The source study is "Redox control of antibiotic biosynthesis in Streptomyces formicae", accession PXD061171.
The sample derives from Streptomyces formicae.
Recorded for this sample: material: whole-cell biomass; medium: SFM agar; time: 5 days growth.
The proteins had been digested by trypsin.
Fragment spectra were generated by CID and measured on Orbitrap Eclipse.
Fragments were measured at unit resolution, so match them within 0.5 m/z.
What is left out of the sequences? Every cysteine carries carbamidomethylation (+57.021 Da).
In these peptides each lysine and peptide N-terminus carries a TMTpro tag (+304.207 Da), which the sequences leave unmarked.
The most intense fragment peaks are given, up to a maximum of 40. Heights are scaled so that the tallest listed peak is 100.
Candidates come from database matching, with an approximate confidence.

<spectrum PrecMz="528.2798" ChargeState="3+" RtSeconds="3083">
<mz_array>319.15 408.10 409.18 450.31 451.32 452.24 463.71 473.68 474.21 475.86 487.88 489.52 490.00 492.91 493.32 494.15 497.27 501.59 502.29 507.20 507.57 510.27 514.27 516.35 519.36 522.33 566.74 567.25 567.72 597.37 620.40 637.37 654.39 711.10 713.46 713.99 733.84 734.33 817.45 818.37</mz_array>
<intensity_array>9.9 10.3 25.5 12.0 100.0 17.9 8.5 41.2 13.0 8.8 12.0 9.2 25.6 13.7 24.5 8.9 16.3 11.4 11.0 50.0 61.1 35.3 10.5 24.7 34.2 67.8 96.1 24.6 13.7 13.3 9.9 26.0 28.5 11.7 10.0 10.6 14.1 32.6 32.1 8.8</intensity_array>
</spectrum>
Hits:
1. GEYYEDAK (99%)
Formula: C59[13C]14H109N11[15N]4O23
Mass error: +0.2 ppm
Explained intensity: 46%
Observed mass: 1581.818 Da
Order not shown by the fragments: G1-Y3
Ion assignments:
ion	m/z
b4++	409.18
y1	451.32
y1 13C	452.24
b5++	473.68
y2	522.33
b7++	566.74
y3-NH3	620.40
y3	637.37
b3	654.39
b4	817.45
b4 13C	818.37